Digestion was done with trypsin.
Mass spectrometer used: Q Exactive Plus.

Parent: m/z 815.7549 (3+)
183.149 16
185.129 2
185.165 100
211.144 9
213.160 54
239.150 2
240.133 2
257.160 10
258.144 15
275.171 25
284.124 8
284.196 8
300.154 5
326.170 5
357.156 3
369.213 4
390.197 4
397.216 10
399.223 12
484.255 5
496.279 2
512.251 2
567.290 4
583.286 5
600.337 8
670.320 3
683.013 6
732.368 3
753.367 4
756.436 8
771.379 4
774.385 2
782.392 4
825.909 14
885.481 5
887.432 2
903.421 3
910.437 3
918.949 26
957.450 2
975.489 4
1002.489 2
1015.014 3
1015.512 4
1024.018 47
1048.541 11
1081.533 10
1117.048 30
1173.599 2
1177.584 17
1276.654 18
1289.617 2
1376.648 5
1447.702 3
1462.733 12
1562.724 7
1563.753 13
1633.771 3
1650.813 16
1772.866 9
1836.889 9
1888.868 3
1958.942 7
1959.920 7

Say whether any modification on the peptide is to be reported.
None.

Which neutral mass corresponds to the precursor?
The value is 2444.243 Da, the product of (m/z − 1.00728) and 3.

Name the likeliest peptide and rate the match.
VIADPIWSTWVEYERPIDQK
P(correct): 99%

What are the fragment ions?
275.171 y2, 390.197 y3, 600.337 y5, 756.436 y6, 885.481 y7, 1048.541 y8, 1177.584 y9, 1276.654 y10, 1462.733 y11, 782.392 y12^2, 1650.813 y13, 825.909 y13^2, 1836.889 y14, 918.949 y14^2, 975.489 y15^2, 1024.018 y16^2, 1081.533 y17^2, 1117.048 y18^2, 1173.599 y19^2, 213.160 b2, 284.196 b3, 399.223 b4, 496.279 b5, 257.160 y2-18, 258.144 y2-17, 1633.771 y13-17, 910.437 y14-17^2, 1015.014 y16-18^2, 1015.512 y16-17^2, 185.165 a2, 183.149 int(PI-28), 185.129 int(IA), 211.144 int(PI), 284.124 int(ADP), 300.154 int(IAD), 326.170 int(DPI), 484.255 int(PIWS), 512.251 int(DPIW), 771.379 int(PIWSTW)

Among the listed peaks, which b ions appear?
b2, b3, b4 and b5.

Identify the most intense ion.
The ion observed at m/z 185.165 is a2. It represents the first 2 residues (VI), charge 1+, minus CO.

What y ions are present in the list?
y2, y3, y5, y6, y7, y8, y9, y10, y11, y12, y13, y14, y15, y16, y17, y18 and y19.